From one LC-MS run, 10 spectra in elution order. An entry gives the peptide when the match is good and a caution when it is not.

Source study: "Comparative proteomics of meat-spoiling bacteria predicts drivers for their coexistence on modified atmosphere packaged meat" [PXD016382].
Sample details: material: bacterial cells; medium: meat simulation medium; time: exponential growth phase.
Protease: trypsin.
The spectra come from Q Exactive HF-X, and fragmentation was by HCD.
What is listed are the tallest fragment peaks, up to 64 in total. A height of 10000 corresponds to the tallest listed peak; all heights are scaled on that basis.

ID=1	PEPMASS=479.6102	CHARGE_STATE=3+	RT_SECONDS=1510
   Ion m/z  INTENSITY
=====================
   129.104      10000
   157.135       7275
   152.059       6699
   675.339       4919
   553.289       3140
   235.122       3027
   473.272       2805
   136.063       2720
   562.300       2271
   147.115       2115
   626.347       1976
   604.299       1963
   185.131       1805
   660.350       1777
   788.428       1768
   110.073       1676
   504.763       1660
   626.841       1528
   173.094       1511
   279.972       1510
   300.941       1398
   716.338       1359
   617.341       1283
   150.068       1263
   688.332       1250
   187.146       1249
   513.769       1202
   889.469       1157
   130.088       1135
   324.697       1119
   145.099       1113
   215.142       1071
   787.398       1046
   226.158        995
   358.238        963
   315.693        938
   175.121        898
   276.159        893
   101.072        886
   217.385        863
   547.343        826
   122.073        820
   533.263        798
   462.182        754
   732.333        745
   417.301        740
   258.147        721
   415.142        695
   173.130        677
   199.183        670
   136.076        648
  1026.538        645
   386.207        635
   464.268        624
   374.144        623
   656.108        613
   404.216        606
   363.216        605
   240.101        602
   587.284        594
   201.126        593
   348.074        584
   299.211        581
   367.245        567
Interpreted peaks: 101.072 immonium Q; 110.073 immonium H; 129.104 y1-H2O; 130.088 y1-NH3; 147.115 y1; 157.135 a2; 185.131 b2; 187.146 internal TL-CO; 215.142 internal TL; 226.158 internal KP; 235.122 internal PH; 258.147 y2-H2O; 276.159 y2; 315.693 b6-H2O++; 324.697 b6++; 363.216 internal KPH; 386.207 y3-H2O; 404.216 y3; 464.268 internal KPHT; 473.272 parent-H2O+++; 504.763 y9-H2O++; 513.769 y9++; 533.263 y4; 547.343 b5; 553.289 y10-H2O++; 562.300 y10++; 587.284 y5-NH3; 604.299 y5; 617.341 y11-H2O++; 626.347 y11++; 675.339 y6; 788.428 y7; 889.469 y8; 1026.538 y9
Match: ALKPHTLAAEQEK selected as M+1
Match confidence: 99%
Protein: Oligopeptidase F (pepF, A0AB35FY78)

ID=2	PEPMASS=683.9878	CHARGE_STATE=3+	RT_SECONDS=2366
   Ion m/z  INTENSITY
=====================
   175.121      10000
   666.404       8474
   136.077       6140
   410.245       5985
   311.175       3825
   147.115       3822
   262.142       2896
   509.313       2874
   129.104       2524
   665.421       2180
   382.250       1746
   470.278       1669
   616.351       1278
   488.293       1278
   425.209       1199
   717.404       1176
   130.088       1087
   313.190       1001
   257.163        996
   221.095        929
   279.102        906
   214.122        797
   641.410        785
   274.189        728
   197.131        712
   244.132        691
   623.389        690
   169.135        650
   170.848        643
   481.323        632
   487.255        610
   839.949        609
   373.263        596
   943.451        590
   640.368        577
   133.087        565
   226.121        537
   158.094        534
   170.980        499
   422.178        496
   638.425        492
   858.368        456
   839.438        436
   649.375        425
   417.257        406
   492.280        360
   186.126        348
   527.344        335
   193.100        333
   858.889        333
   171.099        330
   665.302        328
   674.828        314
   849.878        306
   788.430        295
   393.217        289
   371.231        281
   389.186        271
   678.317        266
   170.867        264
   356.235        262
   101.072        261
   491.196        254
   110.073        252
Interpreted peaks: 101.072 immonium Q; 110.073 immonium H; 136.077 immonium Y; 158.094 y1-NH3; 175.121 y1; 193.100 a2; 221.095 b2; 313.190 internal QAL; 417.257 y3; 470.278 y4-H2O; 488.293 y4; 616.351 y5; 717.404 y6; 788.430 y7; 849.878 y15-NH3++; 943.451 y17++
Match: YGIDTDHESENATQALER selected as M+1
Match confidence: 80%

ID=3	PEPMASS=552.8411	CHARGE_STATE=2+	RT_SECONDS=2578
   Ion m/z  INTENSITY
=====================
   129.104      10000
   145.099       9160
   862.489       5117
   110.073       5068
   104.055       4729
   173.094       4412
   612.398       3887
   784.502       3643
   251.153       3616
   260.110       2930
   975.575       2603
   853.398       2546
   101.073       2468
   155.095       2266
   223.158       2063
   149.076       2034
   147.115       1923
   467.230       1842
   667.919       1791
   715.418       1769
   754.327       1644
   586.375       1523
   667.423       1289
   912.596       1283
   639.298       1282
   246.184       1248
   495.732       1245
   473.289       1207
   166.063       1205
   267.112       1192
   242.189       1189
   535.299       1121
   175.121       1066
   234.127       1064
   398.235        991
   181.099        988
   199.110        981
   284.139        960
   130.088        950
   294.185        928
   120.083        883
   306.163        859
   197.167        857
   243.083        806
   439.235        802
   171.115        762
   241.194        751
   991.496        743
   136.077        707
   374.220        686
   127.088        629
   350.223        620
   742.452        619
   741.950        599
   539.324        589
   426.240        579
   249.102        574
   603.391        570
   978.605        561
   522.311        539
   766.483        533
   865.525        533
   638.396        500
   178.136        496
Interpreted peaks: 101.073 immonium Q; 120.083 immonium F; 175.121 y1; 242.189 b2; 374.220 y3; 473.289 y4; 586.375 y5; 715.418 y6; 862.489 y7; 975.575 y8
Match: KLFEIVAQR selected as M+1
Match confidence: 90%

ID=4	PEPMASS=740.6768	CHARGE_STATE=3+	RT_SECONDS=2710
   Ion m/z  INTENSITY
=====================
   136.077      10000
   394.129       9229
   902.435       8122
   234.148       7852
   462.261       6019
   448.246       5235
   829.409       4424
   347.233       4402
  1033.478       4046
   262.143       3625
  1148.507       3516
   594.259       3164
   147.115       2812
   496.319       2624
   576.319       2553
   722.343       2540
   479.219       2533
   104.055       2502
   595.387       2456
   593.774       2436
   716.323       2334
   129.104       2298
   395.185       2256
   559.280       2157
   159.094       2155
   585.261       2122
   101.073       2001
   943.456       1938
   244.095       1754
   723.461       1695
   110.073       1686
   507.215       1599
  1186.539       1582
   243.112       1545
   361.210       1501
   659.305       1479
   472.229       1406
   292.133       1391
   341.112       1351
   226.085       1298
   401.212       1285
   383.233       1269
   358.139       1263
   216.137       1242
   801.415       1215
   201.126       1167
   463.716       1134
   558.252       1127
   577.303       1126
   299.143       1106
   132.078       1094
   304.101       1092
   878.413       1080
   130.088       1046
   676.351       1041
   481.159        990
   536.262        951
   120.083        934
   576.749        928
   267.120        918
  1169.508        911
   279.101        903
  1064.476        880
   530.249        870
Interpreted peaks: 101.073 immonium Q; 104.055 immonium M; 110.073 immonium H; 129.104 y1-H2O; 130.088 y1-NH3; 136.077 immonium Y; 147.115 y1; 159.094 immonium W; 243.112 internal NQ; 244.095 internal QD; 262.143 y2; 292.133 internal YQ; 358.139 internal NQD; 361.210 y3; 395.185 b3; 448.246 y4; 463.716 b8-NH3++; 472.229 b8++; 536.262 b9++; 558.252 b4; 559.280 y5-NH3; 585.261 b10-NH3++; 593.774 b10++; 659.305 b5; 716.323 b6; 722.343 y6-NH3; 801.415 a7; 829.409 b7; 902.435 y7; 943.456 b8; 1033.478 y8; 1148.507 y9; 1169.508 b10-NH3; 1186.539 b10
Match: WAHYTGLNQDMYYQSVDK selected as M+1
Match confidence: 99%
Protein: Protein DltD (dltD, A0AB35FYD7)

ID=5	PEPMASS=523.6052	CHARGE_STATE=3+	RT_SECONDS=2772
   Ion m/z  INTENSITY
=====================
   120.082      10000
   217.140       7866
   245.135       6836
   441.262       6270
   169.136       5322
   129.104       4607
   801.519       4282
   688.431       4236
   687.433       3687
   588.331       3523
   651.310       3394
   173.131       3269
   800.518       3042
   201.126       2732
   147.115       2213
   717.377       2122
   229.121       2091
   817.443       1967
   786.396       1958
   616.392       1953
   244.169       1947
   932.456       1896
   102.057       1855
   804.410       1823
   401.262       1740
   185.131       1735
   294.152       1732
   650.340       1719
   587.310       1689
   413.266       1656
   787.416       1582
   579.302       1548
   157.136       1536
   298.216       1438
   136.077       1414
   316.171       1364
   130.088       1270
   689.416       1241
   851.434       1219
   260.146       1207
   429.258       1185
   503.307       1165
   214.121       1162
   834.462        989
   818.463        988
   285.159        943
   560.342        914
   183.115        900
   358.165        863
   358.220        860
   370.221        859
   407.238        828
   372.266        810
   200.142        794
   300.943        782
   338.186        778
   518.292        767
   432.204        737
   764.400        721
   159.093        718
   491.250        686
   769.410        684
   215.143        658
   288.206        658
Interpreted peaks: 102.057 immonium E; 120.082 immonium F; 129.104 y1-H2O; 130.088 y1-NH3; 147.115 y1; 285.159 internal VNA; 294.152 y2; 358.165 internal IED; 370.221 b3; 407.238 y3; 413.266 a4; 441.262 b4; 560.342 a5; 587.310 y5-CH4SO; 588.331 b5; 651.310 y5; 717.377 b6; 764.400 y6; 786.396 b7-H2O; 804.410 b7; 851.434 y7
Match: RVNAFESIEDIM[+15.9949]K selected as M+1
Match confidence: 99%

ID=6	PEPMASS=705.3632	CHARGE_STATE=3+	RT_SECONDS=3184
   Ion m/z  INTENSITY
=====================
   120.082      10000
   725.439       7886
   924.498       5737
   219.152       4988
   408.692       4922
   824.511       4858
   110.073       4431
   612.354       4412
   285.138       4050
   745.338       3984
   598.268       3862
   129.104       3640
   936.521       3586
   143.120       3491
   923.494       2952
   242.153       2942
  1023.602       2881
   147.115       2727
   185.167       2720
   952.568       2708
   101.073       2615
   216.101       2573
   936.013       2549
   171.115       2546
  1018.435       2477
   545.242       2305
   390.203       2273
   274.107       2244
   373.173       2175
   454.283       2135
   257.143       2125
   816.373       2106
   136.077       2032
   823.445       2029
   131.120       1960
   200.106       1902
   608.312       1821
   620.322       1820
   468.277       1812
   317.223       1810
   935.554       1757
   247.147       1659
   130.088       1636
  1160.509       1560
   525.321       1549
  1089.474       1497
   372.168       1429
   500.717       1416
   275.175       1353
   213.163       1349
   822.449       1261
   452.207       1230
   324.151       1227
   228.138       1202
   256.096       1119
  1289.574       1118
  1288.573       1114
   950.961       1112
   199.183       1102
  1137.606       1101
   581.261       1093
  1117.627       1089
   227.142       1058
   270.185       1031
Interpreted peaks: 101.073 immonium Q; 110.073 immonium H; 120.082 immonium F; 129.104 y1-H2O; 130.088 y1-NH3; 143.120 internal GI-CO; 147.115 y1; 171.115 internal GI; 185.167 internal VL-CO; 200.106 internal AQ; 213.163 internal VL; 228.138 internal QV; 256.096 internal ASD-H2O; 257.143 a2; 274.107 internal ASD; 285.138 b2; 317.223 y3; 372.168 b3; 373.173 b6++; 408.692 b7++; 452.207 b8++; 454.283 y4; 468.277 y9-NH3++; 500.717 b9-H2O++; 525.321 y5; 545.242 b10++; 598.268 b5; 612.354 y6; 725.439 y7; 745.338 b6; 816.373 b7; 824.511 y8; 952.568 y9; 1018.435 b9; 1023.602 y10; 1089.474 b10; 1160.509 b11; 1288.573 b12; 1289.574 b12 iso1
Match: HFSPEFASDAAQVLSAHGIK selected as M+2
Match confidence: 99%

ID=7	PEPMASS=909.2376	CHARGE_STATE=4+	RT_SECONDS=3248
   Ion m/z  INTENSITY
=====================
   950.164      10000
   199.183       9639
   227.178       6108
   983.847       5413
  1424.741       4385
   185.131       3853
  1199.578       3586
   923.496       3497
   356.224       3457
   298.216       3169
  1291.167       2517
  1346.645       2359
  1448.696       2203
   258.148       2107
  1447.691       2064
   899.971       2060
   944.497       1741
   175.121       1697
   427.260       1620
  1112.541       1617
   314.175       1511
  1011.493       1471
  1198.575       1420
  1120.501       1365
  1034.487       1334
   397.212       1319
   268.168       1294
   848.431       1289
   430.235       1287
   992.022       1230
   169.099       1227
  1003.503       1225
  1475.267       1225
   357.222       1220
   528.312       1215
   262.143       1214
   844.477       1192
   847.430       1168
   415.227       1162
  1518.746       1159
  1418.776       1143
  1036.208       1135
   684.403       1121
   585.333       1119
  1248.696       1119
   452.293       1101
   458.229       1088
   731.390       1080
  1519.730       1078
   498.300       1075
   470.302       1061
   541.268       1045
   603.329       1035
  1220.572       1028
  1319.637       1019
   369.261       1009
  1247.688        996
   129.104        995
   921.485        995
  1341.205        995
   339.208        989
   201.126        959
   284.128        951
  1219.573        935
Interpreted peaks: 169.099 internal PA; 175.121 y1; 199.183 a2; 201.126 internal VT; 227.178 b2; 258.148 internal TGV; 268.168 internal PAV; 314.175 internal IEA; 356.224 b3; 415.227 internal IEAT; 427.260 b4; 528.312 b5; 585.333 b6; 603.329 y5; 684.403 b7; 731.390 y6; 844.477 y7; 923.496 y15++; 950.164 y24+++; 983.847 y25+++; 992.022 y16++; 1291.167 y21++; 1424.741 y24++; 1475.267 y25++
Match: IIEATGVTPAVNQNEIHPYWIQNSLLQANKDR selected as M+1
Match confidence: 90%

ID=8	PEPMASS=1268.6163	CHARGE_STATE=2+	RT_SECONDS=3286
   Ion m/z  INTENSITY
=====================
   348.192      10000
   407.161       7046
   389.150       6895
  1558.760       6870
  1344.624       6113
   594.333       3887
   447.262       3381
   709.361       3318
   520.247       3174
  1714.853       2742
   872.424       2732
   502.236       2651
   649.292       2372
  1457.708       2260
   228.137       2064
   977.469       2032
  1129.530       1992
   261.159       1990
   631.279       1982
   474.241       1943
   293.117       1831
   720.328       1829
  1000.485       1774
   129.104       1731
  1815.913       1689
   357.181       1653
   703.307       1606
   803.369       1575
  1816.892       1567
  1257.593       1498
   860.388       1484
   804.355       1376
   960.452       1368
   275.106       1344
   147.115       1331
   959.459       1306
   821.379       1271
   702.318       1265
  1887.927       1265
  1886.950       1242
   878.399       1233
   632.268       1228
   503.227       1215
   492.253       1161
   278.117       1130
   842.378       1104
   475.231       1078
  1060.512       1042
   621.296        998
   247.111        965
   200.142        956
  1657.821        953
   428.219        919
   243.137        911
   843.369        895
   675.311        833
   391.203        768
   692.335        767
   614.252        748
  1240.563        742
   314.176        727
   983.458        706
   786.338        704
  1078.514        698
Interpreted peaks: 129.104 y1-H2O; 147.115 y1; 200.142 internal NL-CO; 228.137 internal NL; 243.137 internal LE; 261.159 y2; 275.106 b2-H2O; 278.117 internal YN; 293.117 b2; 314.176 internal LEA; 348.192 y3; 357.181 internal NLE; 389.150 b3-H2O; 391.203 internal YNL; 407.161 b3; 428.219 internal NLEA; 447.262 y4; 492.253 a4; 502.236 b4-H2O; 520.247 b4; 594.333 y5; 621.296 a5; 631.279 b5-H2O; 632.268 b5-NH3; 649.292 b5; 692.335 y6-NH3; 702.318 b6-H2O; 703.307 b6-NH3; 709.361 y6; 720.328 b6; 803.369 b7-H2O; 804.355 b7-NH3; 821.379 b7; 860.388 b8-H2O; 872.424 y7; 878.399 b8; 959.459 b9-H2O; 960.452 b9-NH3; 977.469 b9; 983.458 y8-NH3; 1000.485 y8; 1060.512 b10-H2O; 1078.514 b10; 1129.530 y9; 1240.563 y10-NH3; 1257.593 y10; 1344.624 y11; 1457.708 y12; 1558.760 y13; 1657.821 y14; 1714.853 y15; 1815.913 y16; 1886.950 y17
Match: EYNLEATGVTLSQEQYDFVSNK selected as M+1
Match confidence: 99%
Protein: Class I SAM-dependent methyltransferase (KII88_06175, A0AB35G0I6)

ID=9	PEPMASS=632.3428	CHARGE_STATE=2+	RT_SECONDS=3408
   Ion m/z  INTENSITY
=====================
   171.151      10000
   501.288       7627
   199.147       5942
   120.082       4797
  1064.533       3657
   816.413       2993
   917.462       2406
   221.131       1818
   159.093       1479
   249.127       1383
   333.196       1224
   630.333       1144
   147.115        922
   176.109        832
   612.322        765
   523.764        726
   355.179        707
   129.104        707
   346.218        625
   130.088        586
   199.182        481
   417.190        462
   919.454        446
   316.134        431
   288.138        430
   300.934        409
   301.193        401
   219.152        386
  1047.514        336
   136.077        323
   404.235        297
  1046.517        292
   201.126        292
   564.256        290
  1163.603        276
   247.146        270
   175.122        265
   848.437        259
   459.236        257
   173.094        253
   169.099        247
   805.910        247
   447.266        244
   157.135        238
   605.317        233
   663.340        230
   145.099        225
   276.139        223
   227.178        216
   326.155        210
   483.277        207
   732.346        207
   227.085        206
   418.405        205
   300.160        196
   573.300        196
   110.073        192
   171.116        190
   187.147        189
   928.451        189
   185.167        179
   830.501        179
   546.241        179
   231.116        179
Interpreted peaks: 120.082 immonium F; 129.104 y1-H2O; 130.088 y1-NH3; 147.115 y1; 159.093 immonium W; 169.099 internal PA; 171.151 a2; 199.147 b2; 219.152 internal VF-CO; 221.131 internal FT-CO; 231.116 internal FT-H2O; 247.146 internal VF; 249.127 internal FT; 288.138 internal TW; 316.134 internal WE; 333.196 y2; 346.218 b3; 355.179 internal PAW; 404.235 y3; 447.266 b4; 459.236 y7++; 483.277 y4-H2O; 501.288 y4; 523.764 y8-H2O++; 564.256 internal FTWE; 573.300 y9-H2O++; 612.322 y5-H2O; 630.333 y5; 816.413 y6; 917.462 y7; 1046.517 y8-H2O; 1047.514 y8-NH3; 1064.533 y8; 1163.603 y9
Match: VVFTWEPAWK selected as M+1
Match confidence: 99%
Protein: Metal-sulfur cluster assembly factor (KIJ07_01730, A0ABS7V1A0)

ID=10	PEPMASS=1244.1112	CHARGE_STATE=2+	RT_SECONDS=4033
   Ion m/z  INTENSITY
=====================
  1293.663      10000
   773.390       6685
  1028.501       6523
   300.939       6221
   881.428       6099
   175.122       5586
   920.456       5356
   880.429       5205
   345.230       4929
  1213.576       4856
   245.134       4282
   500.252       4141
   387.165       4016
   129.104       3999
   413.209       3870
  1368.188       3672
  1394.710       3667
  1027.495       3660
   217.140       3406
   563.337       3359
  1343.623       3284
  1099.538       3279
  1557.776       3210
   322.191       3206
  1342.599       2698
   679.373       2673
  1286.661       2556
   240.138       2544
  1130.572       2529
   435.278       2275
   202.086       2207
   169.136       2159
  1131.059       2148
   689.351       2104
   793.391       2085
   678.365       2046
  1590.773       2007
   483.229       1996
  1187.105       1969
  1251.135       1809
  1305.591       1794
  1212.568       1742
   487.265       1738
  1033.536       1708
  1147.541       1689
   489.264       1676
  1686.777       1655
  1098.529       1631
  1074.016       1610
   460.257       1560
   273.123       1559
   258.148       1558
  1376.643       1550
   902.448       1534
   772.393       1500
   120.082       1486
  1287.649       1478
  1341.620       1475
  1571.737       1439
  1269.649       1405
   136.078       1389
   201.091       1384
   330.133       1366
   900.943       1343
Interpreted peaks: 120.082 immonium F; 136.078 immonium Y; 175.122 y1; 345.230 y3; 413.209 internal PLSD; 460.257 y4; 689.351 y12-NH3++; 773.390 y7; 902.448 y8-H2O; 920.456 y8; 1033.536 y9; 1293.663 y11; 1394.710 y12; 1557.776 y13
Match: WSMPLSDLYTPYIFPSEN[+0.9840]GLR
Match confidence: 90%